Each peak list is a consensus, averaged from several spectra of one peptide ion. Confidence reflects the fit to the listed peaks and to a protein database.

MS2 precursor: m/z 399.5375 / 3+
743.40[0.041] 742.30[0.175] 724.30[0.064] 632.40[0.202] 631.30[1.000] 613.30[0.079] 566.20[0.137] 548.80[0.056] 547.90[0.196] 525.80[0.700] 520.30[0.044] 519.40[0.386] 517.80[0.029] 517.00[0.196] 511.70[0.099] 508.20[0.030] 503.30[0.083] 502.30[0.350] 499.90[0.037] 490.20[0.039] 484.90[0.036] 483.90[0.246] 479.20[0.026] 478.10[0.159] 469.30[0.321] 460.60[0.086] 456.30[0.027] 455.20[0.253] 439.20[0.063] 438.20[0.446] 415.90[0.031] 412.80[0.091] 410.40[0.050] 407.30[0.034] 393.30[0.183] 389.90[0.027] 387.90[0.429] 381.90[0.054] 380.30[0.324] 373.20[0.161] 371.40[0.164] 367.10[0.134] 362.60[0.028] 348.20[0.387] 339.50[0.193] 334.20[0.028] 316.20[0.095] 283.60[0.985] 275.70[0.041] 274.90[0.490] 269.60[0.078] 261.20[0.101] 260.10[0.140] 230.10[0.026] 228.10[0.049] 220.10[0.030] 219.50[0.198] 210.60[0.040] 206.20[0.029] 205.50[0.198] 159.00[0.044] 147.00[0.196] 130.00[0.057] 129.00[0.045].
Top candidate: M[Oxidation]SFALENQLK
ID confidence: 99%
Close rivals: none
Modifications: oxidation on M1
Share of listed intensity explained: 47%
Protein match: Exodeoxyribonuclease 7 large subunit (xseA, P04994)
Residues the ladder does not order: M1-A4
Annotated peaks:
743.40[0.041](?) 742.30[0.175](?) 724.30[0.064](?) 632.40[0.202](y5+i) 631.30[1.000](y5) 613.30[0.079](?) 566.20[0.137](b5) 548.80[0.056](?) 547.90[0.196](?) 525.80[0.700](?) 520.30[0.044](?) 519.40[0.386](?) 517.80[0.029](?) 517.00[0.196](?) 511.70[0.099](?) 508.20[0.030](?) 503.30[0.083](y4+i) 502.30[0.350](y4) 499.90[0.037](?) 490.20[0.039](?) 484.90[0.036](?) 483.90[0.246](?) 479.20[0.026](?) 478.10[0.159](?) 469.30[0.321](b8^2) 460.60[0.086](?) 456.30[0.027](?) 455.20[0.253](?) 439.20[0.063](?) 438.20[0.446](?) 415.90[0.031](?) 412.80[0.091](?) 410.40[0.050](?) 407.30[0.034](?) 393.30[0.183](?) 389.90[0.027](?) 387.90[0.429](y3) 381.90[0.054](?) 380.30[0.324](?) 373.20[0.161](y6^2) 371.40[0.164](?) 367.10[0.134](?) 362.60[0.028](?) 348.20[0.387](b6^2) 339.50[0.193](?) 334.20[0.028](?) 316.20[0.095](y5^2) 283.60[0.985](b5^2) 275.70[0.041](?) 274.90[0.490](b5-H2O^2) 269.60[0.078](?) 261.20[0.101](?) 260.10[0.140](y2) 230.10[0.026](?) 228.10[0.049](?) 220.10[0.030](?) 219.50[0.198](?) 210.60[0.040](?) 206.20[0.029](?) 205.50[0.198](?) 159.00[0.044](?) 147.00[0.196](y1) 130.00[0.057](y1-NH3) 129.00[0.045](y1-H2O).

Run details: The specimen is from Escherichia coli. Method used for fragmentation: CID. Fragments were measured at unit resolution, so match them within 0.5 m/z.